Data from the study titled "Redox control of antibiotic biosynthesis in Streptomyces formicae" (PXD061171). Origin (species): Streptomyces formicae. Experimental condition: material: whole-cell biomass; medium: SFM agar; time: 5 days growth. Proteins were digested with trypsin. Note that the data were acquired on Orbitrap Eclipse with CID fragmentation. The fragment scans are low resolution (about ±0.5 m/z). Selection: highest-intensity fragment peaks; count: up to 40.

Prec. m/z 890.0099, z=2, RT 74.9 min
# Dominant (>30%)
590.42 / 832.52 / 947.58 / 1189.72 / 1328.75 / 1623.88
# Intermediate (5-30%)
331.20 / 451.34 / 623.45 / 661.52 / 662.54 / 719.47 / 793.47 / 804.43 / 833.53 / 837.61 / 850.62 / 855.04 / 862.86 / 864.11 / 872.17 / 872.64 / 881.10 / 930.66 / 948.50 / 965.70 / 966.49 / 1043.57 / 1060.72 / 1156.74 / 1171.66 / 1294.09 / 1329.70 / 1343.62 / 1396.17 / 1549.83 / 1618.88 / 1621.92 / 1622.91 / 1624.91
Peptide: [TMTpro]-GLDELPGGIGDK[TMTpro]
Estimated confidence: almost certain
Theoretical neutral mass: 1778.0071 Da; Error: -1.0 ppm; Explained intensity: 65%; Stretches of unproven order: G1-D3, G8-I9, G10-D11
Fragment matches: 451.34 y1, 590.42 b3, 623.45 y3, 719.47 b4, 793.47 y5, 804.43 a5, 832.52 b5, 850.62 y6, 881.10 parent-H2O++, 930.66 y7-NH3, 947.58 y7, 948.50 y7 13C, 1060.72 y8, 1156.74 b9, 1171.66 y9-H2O, 1189.72 y9, 1328.75 b11, 1329.70 b11 13C